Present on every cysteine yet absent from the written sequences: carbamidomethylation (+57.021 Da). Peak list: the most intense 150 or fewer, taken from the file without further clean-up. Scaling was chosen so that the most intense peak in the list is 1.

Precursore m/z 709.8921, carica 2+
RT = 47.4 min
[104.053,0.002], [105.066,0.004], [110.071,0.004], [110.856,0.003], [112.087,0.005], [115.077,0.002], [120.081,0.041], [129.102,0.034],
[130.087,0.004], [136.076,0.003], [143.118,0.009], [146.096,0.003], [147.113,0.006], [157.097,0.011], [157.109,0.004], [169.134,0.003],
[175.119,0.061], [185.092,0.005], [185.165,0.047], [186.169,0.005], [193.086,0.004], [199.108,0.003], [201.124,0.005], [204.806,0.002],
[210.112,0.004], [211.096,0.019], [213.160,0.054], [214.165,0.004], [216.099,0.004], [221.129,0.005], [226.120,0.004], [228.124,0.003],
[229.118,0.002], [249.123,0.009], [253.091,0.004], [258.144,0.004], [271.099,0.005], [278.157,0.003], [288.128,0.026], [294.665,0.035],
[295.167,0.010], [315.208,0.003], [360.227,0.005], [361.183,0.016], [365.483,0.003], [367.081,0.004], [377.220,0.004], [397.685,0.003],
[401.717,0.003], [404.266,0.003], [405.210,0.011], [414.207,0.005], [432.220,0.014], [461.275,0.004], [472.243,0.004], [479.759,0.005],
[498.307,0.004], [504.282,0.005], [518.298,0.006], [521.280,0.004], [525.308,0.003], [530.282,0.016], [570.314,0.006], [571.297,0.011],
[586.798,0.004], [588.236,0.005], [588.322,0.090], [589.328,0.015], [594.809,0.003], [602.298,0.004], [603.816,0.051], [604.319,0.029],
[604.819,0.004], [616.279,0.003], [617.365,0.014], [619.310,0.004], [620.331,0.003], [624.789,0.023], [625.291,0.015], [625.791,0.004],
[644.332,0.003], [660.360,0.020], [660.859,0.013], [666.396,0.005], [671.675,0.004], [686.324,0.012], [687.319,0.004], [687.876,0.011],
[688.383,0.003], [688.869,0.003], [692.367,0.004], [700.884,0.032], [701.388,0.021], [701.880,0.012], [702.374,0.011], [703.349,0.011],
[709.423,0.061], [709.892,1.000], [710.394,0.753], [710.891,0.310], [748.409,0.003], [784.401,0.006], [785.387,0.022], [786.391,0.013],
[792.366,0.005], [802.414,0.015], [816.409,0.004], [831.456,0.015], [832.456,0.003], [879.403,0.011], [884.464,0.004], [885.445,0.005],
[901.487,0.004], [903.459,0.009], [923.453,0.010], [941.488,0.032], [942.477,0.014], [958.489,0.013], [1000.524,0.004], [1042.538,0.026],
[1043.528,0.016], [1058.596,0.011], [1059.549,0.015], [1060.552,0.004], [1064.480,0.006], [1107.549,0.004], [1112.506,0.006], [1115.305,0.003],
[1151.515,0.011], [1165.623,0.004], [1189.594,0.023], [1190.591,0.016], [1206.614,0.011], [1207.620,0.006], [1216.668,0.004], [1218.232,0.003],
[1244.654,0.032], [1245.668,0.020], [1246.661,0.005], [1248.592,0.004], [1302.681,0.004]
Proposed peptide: VLFTGVVDARGER - 99%
Elemental formula: C62H103N19O19
Calculated mass: 1417.7678 Da
Protein match: Mediator of DNA damage checkpoint protein 1 (MDC1, Q14676)
Ions assigned:
112.087,Imm-R-NH3
120.081,Imm-F
129.102,int GV-CO
157.097,int GV
157.109,y1-H2O
175.119,y1
185.165,a2
186.169,a2 13C
213.160,b2
214.165,b2 13C
221.129,int FT-CO
249.123,int FT
258.144,int TGV
360.227,b3
361.183,y3
401.717,y7^2
405.210,int FTGV
414.207,int ARGE
461.275,b4
479.759,y9^2
518.298,b5
530.282,y10^2
570.314,y5-H2O
571.297,y5-NH3
588.322,y5
589.328,y5 13C
594.809,y11-H2O^2
603.816,y11^2
604.319,y11^2 13C
604.819,y11^2 13C2
617.365,b6
660.360,y12^2
660.859,y12^2 13C
686.324,y6-NH3
700.884,precursor-H2O^2
701.388,precursor-H2O^2 13C
703.349,y6
709.892,precursor^2
710.394,precursor^2 13C
710.891,precursor^2 13C2
784.401,y7-H2O
785.387,y7-NH3
786.391,y7-NH3 13C
802.414,y7
831.456,b8
832.456,b8 13C
884.464,y8-NH3
901.487,y8
941.488,y9-NH3
1042.538,y10-NH3
1058.596,b10
1059.549,y10
1060.552,y10 13C
1189.594,y11-NH3
1190.591,y11-NH3 13C
1206.614,y11
1207.620,y11 13C
1216.668,a12
1244.654,b12
1302.681,y12-NH3

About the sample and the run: The sample comes from Homo sapiens. The sample: strain: U2OS; treatment: hydroxyurea; time: 24 h; extract: His10-SUMO-2 conjugate purification (denaturing). The proteins had been digested by trypsin. The technique used to fragment the peptides was HCD.